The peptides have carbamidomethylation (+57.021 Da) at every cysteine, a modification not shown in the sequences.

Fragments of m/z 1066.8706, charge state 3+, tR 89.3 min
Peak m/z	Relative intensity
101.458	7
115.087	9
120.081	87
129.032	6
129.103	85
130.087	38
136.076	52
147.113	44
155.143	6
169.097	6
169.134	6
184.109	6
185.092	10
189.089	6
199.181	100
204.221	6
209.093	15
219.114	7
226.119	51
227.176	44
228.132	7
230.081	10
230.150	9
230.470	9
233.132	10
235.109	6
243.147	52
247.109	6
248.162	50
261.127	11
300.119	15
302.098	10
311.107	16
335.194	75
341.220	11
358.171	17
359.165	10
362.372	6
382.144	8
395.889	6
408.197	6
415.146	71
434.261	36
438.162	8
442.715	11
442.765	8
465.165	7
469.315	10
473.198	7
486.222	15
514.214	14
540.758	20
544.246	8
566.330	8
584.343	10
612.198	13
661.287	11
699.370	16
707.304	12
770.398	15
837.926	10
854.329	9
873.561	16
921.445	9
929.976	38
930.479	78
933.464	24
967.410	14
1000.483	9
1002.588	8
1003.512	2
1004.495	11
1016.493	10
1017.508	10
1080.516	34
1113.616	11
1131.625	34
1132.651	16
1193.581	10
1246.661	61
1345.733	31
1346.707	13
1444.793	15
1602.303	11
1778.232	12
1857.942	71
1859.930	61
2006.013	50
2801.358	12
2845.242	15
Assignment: LINKDDAYM[Oxidation]IFPSDDVVDEEGRIIVSTK
Confidence: very strong, 99%
Modifications: oxidation on M9
Formula: C140H224N34O49S
Monoisotopic mass: 3197.5802 Da
Precursor mass error: +3.0 ppm
Backbone bonds with an ion: 21 of 27
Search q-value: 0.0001
Protein: Cadherin domain-containing protein (HMPREF9195_00103, A0AA87THL0)
Residues: 226-253
Precursor neutral mass: 3197.590 Da
Residues the ladder does not order: P12-S13, G21-I24
Identified fragments: 199.181 is a2, 120.081 is imm(F), 129.103 is y1-H2O, 930.479 is y17 2+ M+1, 335.194 is y3, 415.146 is internal-PSDD, 1246.661 is y11, 243.147 is internal-NK, 136.076 is imm(Y), 2006.013 is y18, 248.162 is y2, 227.176 is b2, 147.113 is y1, 929.976 is y17 2+, 130.087 is y1-NH3, 434.261 is y4, 1080.516 is b9, 1131.625 is y10, 1345.733 is y12, 933.464 is b8, 540.758 is b9 2+, 358.171 is internal-NKD, 699.370 is b6, 873.561 is y8, 311.107 is internal-YM[Oxidation], 770.398 is b7, 1444.793 is y13, 300.119 is internal-PSD, 514.214 is internal-PSDDV, 261.127 is internal-M[Oxidation]I, 341.220 is b3, 1113.616 is y10-H2O, 469.315 is b4, 185.092 is internal-PS, 837.926 is y15 2+, 1193.581 is b10, 302.098 is internal-DDA, 233.132 is internal-M[Oxidation]I-CO, 584.343 is b5, 230.150 is y2-H2O, 1002.588 is y9, 382.144 is internal-AYM[Oxidation], 566.330 is y10 2+, 473.198 is internal-NKDD, 465.165 is internal-DDAY, 189.089 is internal-ST, 235.109 is internal-AY, 408.197 is internal-M[Oxidation]IF, 1003.512 is y18 2+

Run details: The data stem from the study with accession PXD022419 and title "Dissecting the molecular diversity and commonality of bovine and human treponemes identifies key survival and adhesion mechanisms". Proteolytic enzyme: trypsin. Spectra from Q Exactive.